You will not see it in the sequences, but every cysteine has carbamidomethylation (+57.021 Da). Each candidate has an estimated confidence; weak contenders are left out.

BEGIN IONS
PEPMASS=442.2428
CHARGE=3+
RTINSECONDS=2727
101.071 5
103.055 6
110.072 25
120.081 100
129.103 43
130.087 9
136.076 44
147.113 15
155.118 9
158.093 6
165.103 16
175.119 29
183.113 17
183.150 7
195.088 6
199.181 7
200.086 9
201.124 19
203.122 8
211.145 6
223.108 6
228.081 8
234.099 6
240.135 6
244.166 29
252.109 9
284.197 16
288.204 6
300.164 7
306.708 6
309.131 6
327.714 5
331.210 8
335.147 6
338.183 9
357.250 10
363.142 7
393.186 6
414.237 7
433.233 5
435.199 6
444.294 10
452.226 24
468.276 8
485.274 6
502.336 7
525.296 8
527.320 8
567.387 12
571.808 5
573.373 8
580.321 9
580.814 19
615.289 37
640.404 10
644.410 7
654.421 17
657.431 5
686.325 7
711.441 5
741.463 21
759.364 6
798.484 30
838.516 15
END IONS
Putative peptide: FQGGHGPAATLLR 0.99
Formula: C59H93N19O16
Theoretical neutral mass: 1323.7048 Da
Error: +1.4 ppm
Intensity explained: 37%
Backbone bonds with an ion: 9 of 12
Species: Homo sapiens
Order not fixed by the main ion series: F1-Q2, T10-L11
Identified fragments: {"y1": 175.12, "y2": 288.20, "y4": 502.34, "y5": 573.37, "y6": 644.41, "y7": 741.46, "y8": 798.48, "y9 2+": 468.28, "y11 2+": 525.30, "y1-NH3": 158.09, "y12-H2O 2+": 580.32, "y12-NH3 2+": 580.81, "int. PAA": 240.14, "int. GGH": 252.11, "int. GGHG": 309.13, "immonium Q": 101.07, "immonium H": 110.07, "immonium F": 120.08}

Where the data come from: Source organism: Homo sapiens. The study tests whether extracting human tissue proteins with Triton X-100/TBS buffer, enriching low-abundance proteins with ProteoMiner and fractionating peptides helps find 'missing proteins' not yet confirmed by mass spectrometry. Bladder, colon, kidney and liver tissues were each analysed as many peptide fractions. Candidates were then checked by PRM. Sample details: material: bladder tissue; method: LC-MS/MS, Q Exactive HF. The sample was digested using trypsin. MS2 fragmentation method: HCD.